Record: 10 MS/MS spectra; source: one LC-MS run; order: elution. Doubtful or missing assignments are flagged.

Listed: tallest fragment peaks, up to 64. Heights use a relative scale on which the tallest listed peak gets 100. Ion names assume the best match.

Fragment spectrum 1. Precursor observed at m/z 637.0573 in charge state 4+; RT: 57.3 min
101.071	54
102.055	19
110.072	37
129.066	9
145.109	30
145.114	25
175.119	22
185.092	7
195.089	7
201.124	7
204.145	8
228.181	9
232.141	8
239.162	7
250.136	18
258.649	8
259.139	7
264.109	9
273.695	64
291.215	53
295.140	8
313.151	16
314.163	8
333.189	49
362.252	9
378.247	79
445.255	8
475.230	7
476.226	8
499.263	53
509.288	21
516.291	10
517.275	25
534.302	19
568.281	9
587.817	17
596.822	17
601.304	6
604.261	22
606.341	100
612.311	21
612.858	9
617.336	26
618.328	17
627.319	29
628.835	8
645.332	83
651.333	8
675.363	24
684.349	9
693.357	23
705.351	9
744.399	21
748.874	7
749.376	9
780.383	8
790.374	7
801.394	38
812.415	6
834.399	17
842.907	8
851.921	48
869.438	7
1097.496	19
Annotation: 291.215: y1 +K(+144.10), 378.247: y2 +S, 509.288: y3 +M, 606.341: y4 +P, 232.141: b1 +(+144.10)-S, 333.189: b2 +T, 517.275: b4 +PS, 645.332: b5 +Q, 744.399: b6 +V, 675.363: y5-H3PO4, 812.415: y6-H3PO4, 869.438: y7-H3PO4, 628.835: y9-H3PO4++, 693.357: y10-H3PO4++, 801.394: y12-H3PO4++, 851.921: y13-H3PO4++, 499.263: b4-H2O, 627.319: b5-H2O, 204.145: a1, 617.336: a5, 612.311: precursor-H3PO4++++, 185.092: internal PS, 195.089: internal GH, 201.124: internal VT, 295.140: internal PSQ-H2O, 313.151: internal PSQ, 445.255: internal K(+144.10)DG, 101.071: imm Q, 102.055: imm E, 110.072: imm H, 145.109: cleaved tag
First choice: (+144.10)-STPSQVTSEEK(+144.10)DGHS(+79.97)PMSK(+144.10) with an M+1 precursor
Estimated confidence: near certain
Formula: C94[13C]9H171N27[15N]3O40PS
Theoretical neutral mass: 2543.1940 Da
Taxon: Mus musculus
Stretches of unproven order: P3-S4, T7-S15

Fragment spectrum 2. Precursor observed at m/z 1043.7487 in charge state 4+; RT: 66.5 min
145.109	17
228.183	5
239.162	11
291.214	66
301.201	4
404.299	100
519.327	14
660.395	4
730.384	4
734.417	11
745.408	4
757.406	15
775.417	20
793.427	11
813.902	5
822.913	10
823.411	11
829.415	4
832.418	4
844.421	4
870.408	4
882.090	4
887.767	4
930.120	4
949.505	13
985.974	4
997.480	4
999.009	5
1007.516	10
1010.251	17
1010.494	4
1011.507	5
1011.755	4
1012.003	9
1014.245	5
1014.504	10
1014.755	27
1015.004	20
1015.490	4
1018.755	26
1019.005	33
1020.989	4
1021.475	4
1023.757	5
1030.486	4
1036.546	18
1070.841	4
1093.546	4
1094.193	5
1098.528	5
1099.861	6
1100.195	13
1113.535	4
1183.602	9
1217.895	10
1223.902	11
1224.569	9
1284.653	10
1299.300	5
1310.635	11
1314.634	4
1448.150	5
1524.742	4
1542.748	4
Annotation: 291.214: y1 +K(+144.10), 404.299: y2 +I, 519.327: y3 +D, 734.417: y5 +SQ, 949.505: y8 +GGT, 1036.546: y9 +S, 1183.602: y10 +F, 1284.653: y11 +T, 1007.516: y16++, 1093.546: y18++ +GD, 1070.841: y28+++, 793.427: b5, 1021.475: b17++, 1217.895: b31+++, 1524.742: y13-NH3, 999.009: y16-NH3++, 660.395: b4-H2O, 775.417: b5-H2O, 1098.528: b7-H2O, 822.913: b14-H3PO4++, 1018.755: precursor-H3PO4++++, 145.109: cleaved tag, 823.411: b14-H3PO4++ isotope, 1019.005: precursor-H3PO4++++ isotope
First choice: (+144.10)-SSSK(+144.10)DS(+79.97)RPSQAAGDNQGDEAK(+144.10)EQTFSGGTSQDIK(+144.10) with an M+2 precursor
Estimated confidence: long shot
Competing matches: (+144.10)-SSSK(+144.10)DSRPS(+79.97)QAAGDNQGDEAK(+144.10)EQTFSGGTSQDIK(+144.10) with an M+2 precursor - long shot; (+144.10)-S(+79.97)SSK(+144.10)DSRPSQAAGDNQGDEAK(+144.10)EQTFSGGTSQDIK(+144.10) with an M+2 precursor - long shot; (+144.10)-SS(+79.97)SK(+144.10)DSRPSQAAGDNQGDEAK(+144.10)EQTFSGGTSQDIK(+144.10) with an M+2 precursor - long shot

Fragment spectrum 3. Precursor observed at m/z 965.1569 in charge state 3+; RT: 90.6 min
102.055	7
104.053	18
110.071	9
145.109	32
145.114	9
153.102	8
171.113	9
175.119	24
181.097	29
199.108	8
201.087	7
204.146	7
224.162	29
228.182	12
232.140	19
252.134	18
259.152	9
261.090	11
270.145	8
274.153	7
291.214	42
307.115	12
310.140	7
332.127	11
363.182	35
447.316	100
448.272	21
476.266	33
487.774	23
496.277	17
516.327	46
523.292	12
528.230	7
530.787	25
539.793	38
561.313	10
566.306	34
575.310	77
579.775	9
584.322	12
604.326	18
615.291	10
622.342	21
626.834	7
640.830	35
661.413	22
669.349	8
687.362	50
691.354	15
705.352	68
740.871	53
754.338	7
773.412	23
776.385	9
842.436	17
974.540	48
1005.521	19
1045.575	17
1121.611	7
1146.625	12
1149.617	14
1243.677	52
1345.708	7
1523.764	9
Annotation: 175.119: y1 +R, 447.316: y2 +K(+144.10), 224.162: y2++, 661.413: y4 +VD, 974.540: y7 +PTD, 487.774: y7++, 1045.575: y8 +A, 523.292: y8++, 1146.625: y9 +T, 1243.677: y10 +P, 622.342: y10++, 274.153: b1 +(+144.10)-E, 584.322: b4 +GPR, 754.338: b12++, 496.277: b8-H3PO4++, 539.793: b9-H3PO4++, 579.775: b9-H2O++, 1149.617: b10-H3PO4, 575.310: b10-H3PO4++, 615.291: b10-H2O++, 640.830: b11-H3PO4++, 705.352: b12-H3PO4++, 740.871: b13-H3PO4++, 776.385: b14-H3PO4++, 171.113: internal PT-CO, 181.097: internal PT-H2O, 199.108: internal PT, 201.087: internal EA, 252.134: internal APT-H2O, 261.090: internal ME, 270.145: internal APT, 332.127: internal AME, 528.230: internal PTDVD, 102.055: imm E, 104.053: imm M, 145.109: cleaved tag
First choice: (+144.10)-EGPRPLS(+79.97)QSAMEAAPTAPTDVDK(+144.10)R with an M+1 precursor
Estimated confidence: likely
Competing matches: (+144.10)-EGPRPLSQS(+79.97)AMEAAPTAPTDVDK(+144.10)R with an M+1 precursor - long shot
Taxon: Mus musculus

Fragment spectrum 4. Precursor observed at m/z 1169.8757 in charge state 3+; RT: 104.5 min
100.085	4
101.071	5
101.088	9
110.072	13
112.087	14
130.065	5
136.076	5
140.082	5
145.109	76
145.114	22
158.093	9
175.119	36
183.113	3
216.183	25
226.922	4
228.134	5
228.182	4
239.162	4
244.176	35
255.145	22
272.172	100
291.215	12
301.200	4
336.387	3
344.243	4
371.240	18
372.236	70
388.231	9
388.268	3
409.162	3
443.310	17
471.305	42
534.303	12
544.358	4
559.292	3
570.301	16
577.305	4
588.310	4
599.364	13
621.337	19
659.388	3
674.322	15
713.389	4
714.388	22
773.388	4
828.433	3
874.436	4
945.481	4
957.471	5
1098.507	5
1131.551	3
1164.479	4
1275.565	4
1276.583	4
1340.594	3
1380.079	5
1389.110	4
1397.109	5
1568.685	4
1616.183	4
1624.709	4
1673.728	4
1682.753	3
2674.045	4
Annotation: 175.119: y1 +R, 272.172: y2 +P, 371.240: y3 +V, 534.303: y4 +Y, 621.337: y5 +S, 1340.594: y24++, 244.176: b1 +(+144.10)-V, 372.236: b2 +Q, 471.305: b3 +V, 599.364: b4 +Q, 714.388: b5 +D, 828.433: b6 +N, 957.471: b7 +E, 1131.551: b19++, 158.093: y1-NH3, 255.145: y2-NH3, 1389.110: y25-NH3++, 216.183: a1, 344.243: a2, 443.310: a3, 228.134: internal QV, 388.231: internal K(+144.10)D, 544.358: internal ATVK(+144.10), 559.292: internal K(+144.10)DNG, 101.071: imm Q, 112.087: imm R-NH3, 136.076: imm Y, 145.109: cleaved tag
First choice: (+144.10)-VQVQDNEGCSVEATVK(+144.10)DNGNGTYSCSYVPR
Estimated confidence: very likely
Formula: C140[13C]6H231N41[15N]2O53S2
Theoretical neutral mass: 3506.6286 Da
Taxon: Mus musculus
Stretches of unproven order: G8-G19, N20-C25

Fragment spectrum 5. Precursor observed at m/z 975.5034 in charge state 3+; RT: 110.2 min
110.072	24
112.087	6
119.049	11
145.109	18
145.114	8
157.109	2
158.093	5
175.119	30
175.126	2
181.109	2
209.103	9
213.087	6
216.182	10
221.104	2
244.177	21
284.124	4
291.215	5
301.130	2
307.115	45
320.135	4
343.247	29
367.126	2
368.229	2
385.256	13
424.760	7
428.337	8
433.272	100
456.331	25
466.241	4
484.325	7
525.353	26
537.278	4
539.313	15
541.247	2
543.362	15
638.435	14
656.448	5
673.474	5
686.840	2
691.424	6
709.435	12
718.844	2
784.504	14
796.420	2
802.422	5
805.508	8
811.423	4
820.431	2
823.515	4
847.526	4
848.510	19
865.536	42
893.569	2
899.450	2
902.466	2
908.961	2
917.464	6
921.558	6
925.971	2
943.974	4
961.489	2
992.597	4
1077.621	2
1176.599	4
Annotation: 175.119: y1 +R, 385.256: y3 +PL, 484.325: y4 +V, 865.536: y7 +PQR, 433.272: y7++, 1077.621: y9 +PD, 539.313: y9++, 244.177: b1 +(+144.10)-V, 343.247: b2 +V, 456.331: b3 +L, 543.362: b4 +S, 656.448: b5 +L, 784.504: b6 +Q, 921.558: b7 +H, 992.597: b8 +A, 157.109: y1-H2O, 158.093: y1-NH3, 368.229: y3-NH3, 848.510: y7-NH3, 424.760: y7-NH3++, 811.423: y15-H3PO4++, 917.464: y17-H3PO4++, 525.353: b4-H2O, 638.435: b5-H2O, 216.182: a1, 428.337: a3, 893.569: a7, 181.109: internal HA-CO, 209.103: internal HA, 213.087: internal PD, 284.124: internal APD, 466.241: internal SLQH, 691.424: internal PQRVPL, 110.072: imm H, 112.087: imm R-NH3, 145.109: cleaved tag
First choice: (+144.10)-VVLSLQHAPDATSN(+0.98)S(+79.97)TPDPQRVPLR with an M+1 precursor
Estimated confidence: toss-up
Competing matches: (+144.10)-VVLSLQHAPDATSNST(+79.97)PDPQRVPLR with an M+2 precursor - long shot; (+144.10)-VVLSLQHAPDATSNS(+79.97)TPDPQRVPLR with an M+2 precursor - long shot; (+144.10)-VVLSLQHAPDATS(+79.97)NSTPDPQRVPLR with an M+2 precursor - long shot
Taxon: Mus musculus

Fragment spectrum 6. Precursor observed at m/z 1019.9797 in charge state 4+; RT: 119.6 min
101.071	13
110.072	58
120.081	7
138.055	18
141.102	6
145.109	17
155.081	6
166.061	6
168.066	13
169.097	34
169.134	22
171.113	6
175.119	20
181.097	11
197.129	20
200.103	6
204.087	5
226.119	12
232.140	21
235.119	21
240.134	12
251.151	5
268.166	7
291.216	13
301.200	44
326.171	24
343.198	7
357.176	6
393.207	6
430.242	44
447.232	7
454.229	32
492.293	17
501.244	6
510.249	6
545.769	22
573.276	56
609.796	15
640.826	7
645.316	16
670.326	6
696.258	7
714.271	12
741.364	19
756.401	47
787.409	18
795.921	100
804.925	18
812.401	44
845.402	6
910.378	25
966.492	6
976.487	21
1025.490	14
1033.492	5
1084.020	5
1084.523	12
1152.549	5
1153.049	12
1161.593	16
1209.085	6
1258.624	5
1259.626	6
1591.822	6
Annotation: 175.119: y1 +R, 430.242: y4 +PTG, 787.409: y8, 756.401: y14++, 804.925: y15++ +P, 232.140: b1 +(+144.10)-S, 447.232: b3 +QS, 910.378: b8, 640.826: y12-NH3++, 1591.822: y15-NH3, 795.921: y15-H2O++, 1033.492: y20-H3PO4++, 1084.020: y21-H3PO4++, 1152.549: y22-H3PO4++, 1209.085: y23-H3PO4++, 1258.624: y24-H3PO4++, 573.276: b5-H3PO4, 670.326: b6-H3PO4, 741.364: b7-H3PO4, 812.401: b8-H3PO4, 141.102: internal PA-CO, 169.097: internal PA, 169.134: internal PV-CO, 197.129: internal PV, 200.103: internal AQ, 226.119: internal PQ, 240.134: internal PAA, 251.151: internal IH, 268.166: internal APV, 326.171: internal PVE, 357.176: internal VEQ, 454.229: internal PVEQ, 101.071: imm Q, 110.072: imm H, 145.109: cleaved tag, 1084.523: y21-H3PO4++ isotope, 1153.049: y22-H3PO4++ isotope
First choice: (+144.10)-SQSGS(+79.97)PAAPVEQVVIHTDTS(+79.97)GDPTLPQREGAQTPTGR with an M+1 precursor
Estimated confidence: long shot
Competing matches: (+144.10)-SQSGS(+79.97)PAAPVEQVVIHTDT(+79.97)SGDPTLPQREGAQTPTGR with an M+1 precursor - long shot; (+144.10)-SQSGS(+79.97)PAAPVEQVVIHT(+79.97)DTSGDPTLPQREGAQTPTGR with an M+1 precursor - long shot
Taxon: Mus musculus

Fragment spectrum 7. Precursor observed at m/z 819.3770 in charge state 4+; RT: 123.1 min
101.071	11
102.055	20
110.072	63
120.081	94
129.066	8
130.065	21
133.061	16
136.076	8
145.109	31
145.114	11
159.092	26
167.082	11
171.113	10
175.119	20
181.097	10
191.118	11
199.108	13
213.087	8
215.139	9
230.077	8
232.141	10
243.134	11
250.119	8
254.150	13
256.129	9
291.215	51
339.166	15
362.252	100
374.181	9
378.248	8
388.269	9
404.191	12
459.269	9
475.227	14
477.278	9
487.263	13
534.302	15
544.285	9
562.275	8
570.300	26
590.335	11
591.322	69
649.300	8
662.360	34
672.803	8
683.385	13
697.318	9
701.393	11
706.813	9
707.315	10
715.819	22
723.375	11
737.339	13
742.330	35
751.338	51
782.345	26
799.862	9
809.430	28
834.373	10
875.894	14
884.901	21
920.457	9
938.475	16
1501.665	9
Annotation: 291.215: y1 +K(+144.10), 362.252: y2 +A, 477.278: y3 +D, 534.302: y4 +G, 591.322: y5 +G, 662.360: y6 +A, 809.430: y7 +F, 938.475: y8 +E, 232.141: b1 +(+144.10)-S, 782.345: b6, 715.819: b11++, 1501.665: b12 +A, 751.338: b12++, 799.862: b13++ +P, 459.269: y3-H2O, 920.457: y8-H2O, 562.275: b4-H2O, 649.300: b5-H2O, 706.813: b11-H2O++, 742.330: b12-H2O++, 834.373: b14-H3PO4++, 884.901: b15-H3PO4++, 101.071: internal AG-CO, 129.066: internal AG, 171.113: internal TP-CO, 181.097: internal TP-H2O, 199.108: internal TP, 215.139: internal TL, 230.077: internal GGD, 243.134: internal LE, 256.129: internal SAP, 102.055: imm E, 120.081: imm F, 145.109: cleaved tag, 707.315: b11-H2O++ isotope
First choice: (+144.10)-SNSFSDEREFSAPS(+79.97)TPTGTLEFAGGDAK(+144.10) with an M+1 precursor
Estimated confidence: toss-up
Competing matches: (+144.10)-SNSFSDEREFSAPST(+79.97)PTGTLEFAGGDAK(+144.10) with an M+1 precursor - long shot
Taxon: Mus musculus

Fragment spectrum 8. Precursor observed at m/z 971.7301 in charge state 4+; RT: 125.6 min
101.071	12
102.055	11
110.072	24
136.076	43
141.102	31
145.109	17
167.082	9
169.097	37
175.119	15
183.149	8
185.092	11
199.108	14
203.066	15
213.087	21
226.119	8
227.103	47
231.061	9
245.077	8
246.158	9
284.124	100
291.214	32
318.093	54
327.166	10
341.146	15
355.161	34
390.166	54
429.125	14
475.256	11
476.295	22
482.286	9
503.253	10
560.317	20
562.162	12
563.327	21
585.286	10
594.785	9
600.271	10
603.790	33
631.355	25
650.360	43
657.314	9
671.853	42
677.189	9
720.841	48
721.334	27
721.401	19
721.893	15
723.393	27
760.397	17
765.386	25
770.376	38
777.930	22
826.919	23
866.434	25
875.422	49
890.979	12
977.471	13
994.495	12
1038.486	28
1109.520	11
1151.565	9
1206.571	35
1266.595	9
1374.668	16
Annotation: 291.214: y1 +K(+144.10), 476.295: y3 +GQ, 563.327: y4 +S, 650.360: y5 +S, 765.386: y6 +D, 866.434: y7 +T, 994.495: y8 +Q, 1109.520: y9 +D, 1206.571: y10 +P, 603.790: y10++, 1374.668: y12 +PA, 482.286: b3 +(+144.10)-SLH, 600.271: b10++, 720.841: b12++ +IQ, 770.376: b13++ +V, 826.919: b14++ +L, 977.471: y8-NH3, 594.785: y10-H2O++, 723.393: b6-H3PO4, 671.853: b12-H3PO4++, 777.930: b14-H3PO4++, 890.979: b16-H3PO4++, 141.102: internal PA-CO, 167.082: internal PS-H2O, 169.097: internal PA, 185.092: internal PS, 199.108: internal PE-CO, 203.066: internal DS, 213.087: internal PD, 227.103: internal PE, 284.124: internal PAD, 341.146: internal PDQ, 355.161: internal PADA, 390.166: internal PEY, 503.253: internal LPEY, 101.071: imm Q, 102.055: imm E, 110.072: imm H, 136.076: imm Y, 145.109: cleaved tag
First choice: (+144.10)-SLHTAS(+79.97)PSHGIQVLPEYLPADAPAPDQTDSSGQK(+144.10) with an M+1 precursor
Estimated confidence: likely
Competing matches: (+144.10)-SLHT(+79.97)ASPSHGIQVLPEYLPADAPAPDQTDSSGQK(+144.10) with an M+1 precursor - long shot
Taxon: Mus musculus

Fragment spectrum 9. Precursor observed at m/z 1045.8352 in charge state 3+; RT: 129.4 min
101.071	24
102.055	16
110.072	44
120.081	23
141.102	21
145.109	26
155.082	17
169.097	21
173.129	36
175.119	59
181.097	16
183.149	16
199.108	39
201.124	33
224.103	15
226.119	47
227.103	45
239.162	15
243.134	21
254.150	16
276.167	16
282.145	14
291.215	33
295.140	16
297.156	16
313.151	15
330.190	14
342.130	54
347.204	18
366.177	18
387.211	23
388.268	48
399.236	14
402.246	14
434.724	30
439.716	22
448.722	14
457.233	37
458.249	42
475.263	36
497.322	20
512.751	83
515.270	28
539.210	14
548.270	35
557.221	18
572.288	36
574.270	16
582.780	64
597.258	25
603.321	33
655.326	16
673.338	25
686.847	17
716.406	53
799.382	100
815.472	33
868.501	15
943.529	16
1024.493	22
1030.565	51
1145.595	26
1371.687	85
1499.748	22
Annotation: 175.119: y1 +R, 276.167: y2 +T, 347.204: y3 +A, 475.263: y4 +Q, 603.321: y5 +Q, 716.406: y6 +L, 815.472: y7 +V, 943.529: y8 +Q, 1030.565: y9 +S, 1145.595: y10 +D, 1371.687: y12 +PE, 1499.748: y14 +GA, 330.190: b3 +(+144.10)-GGA, 387.211: b4 +G, 458.249: b5 +A, 515.270: b6 +G, 572.288: b7 +G, 673.338: b8 +T, 399.236: y7-H2O++, 655.326: b8-H2O, 799.382: b10-H3PO4, 1024.493: b12-H3PO4, 141.102: internal AP-CO, 169.097: internal AP, 173.129: internal SL-CO, 199.108: internal PE-CO, 201.124: internal SL, 226.119: internal PQ, 227.103: internal PE, 243.134: internal LE, 297.156: internal PQA, 342.130: internal PED, 557.221: internal PEDSQ, 101.071: imm Q, 102.055: imm E, 145.109: cleaved tag
First choice: (+144.10)-GGAGAGGTGS(+79.97)PQASLEIGAPEDSQVLQQATR with an M+1 precursor
Estimated confidence: near certain
Formula: C123[13C]3H209N39[15N]O51P
Theoretical neutral mass: 3133.4799 Da
Taxon: Mus musculus
Stretches of unproven order: G1-A3, G9-I17, G18-A19, P20-E21

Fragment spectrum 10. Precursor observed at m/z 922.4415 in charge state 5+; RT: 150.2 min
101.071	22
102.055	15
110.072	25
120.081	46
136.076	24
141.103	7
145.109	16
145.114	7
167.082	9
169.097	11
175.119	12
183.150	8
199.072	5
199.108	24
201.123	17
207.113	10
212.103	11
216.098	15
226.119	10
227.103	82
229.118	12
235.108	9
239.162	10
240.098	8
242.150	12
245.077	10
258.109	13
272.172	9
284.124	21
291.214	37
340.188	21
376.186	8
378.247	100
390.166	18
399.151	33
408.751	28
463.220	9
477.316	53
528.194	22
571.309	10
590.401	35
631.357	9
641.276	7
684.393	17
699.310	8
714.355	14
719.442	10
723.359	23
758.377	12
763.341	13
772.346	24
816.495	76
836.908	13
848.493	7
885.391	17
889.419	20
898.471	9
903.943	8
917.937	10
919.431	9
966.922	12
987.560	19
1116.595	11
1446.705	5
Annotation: 291.214: y1 +K(+144.10), 378.247: y2 +S, 477.316: y3 +V, 239.162: y3++, 590.401: y4 +L, 719.442: y5 +E, 816.495: y6 +P, 408.751: y6++, 987.560: y8 +GN, 1116.595: y9 +E, 919.431: b6, 772.346: b11++, 885.391: b13++ +PE, 966.922: b14++ +Y, 571.309: b4-H3PO4, 684.393: b5-H3PO4, 699.310: b10-H2O++, 723.359: b11-H3PO4++, 763.341: b11-H2O++, 917.937: b14-H3PO4++, 141.103: internal PA-CO, 169.097: internal PA, 199.108: internal PE-CO, 201.123: internal LS, 207.113: internal SF-CO, 212.103: internal NP, 216.098: internal SQ, 226.119: internal QP, 227.103: internal PE, 229.118: internal LD, 235.108: internal SF, 240.098: internal QE-H2O, 242.150: internal IQ, 245.077: internal DE, 258.109: internal QE, 284.124: internal PAD, 340.188: internal PEL, 376.186: internal FLD, 390.166: internal PEY, 399.151: internal PADD, 463.220: internal SFLD, 528.194: internal PADDE, 641.276: internal PADDEL, 101.071: imm Q, 102.055: imm E, 110.072: imm H, 120.081: imm F, 136.076: imm Y, 145.109: cleaved tag
First choice: (+144.10)-NRSS(+79.97)IHTFM(+15.99)TQPEYPADDELSQSFLDIQEGNPELVSK(+144.10) with an M+1 precursor
Estimated confidence: toss-up
Competing matches: (+144.10)-NRS(+79.97)SIHTFM(+15.99)TQPEYPADDELSQSFLDIQEGNPELVSK(+144.10) with an M+1 precursor - long shot

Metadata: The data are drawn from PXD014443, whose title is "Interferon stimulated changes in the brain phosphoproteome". Species: Mus musculus. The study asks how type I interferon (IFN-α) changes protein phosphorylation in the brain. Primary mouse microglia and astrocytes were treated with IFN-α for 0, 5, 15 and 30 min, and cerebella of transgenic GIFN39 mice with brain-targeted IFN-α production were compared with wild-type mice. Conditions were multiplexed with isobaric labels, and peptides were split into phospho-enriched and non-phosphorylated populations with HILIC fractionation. Conditions of this sample: material: primary astrocytes; extract: singly phosphorylated peptides; fraction: 2. Digest: trypsin. For these measurements the instrument was Q Exactive.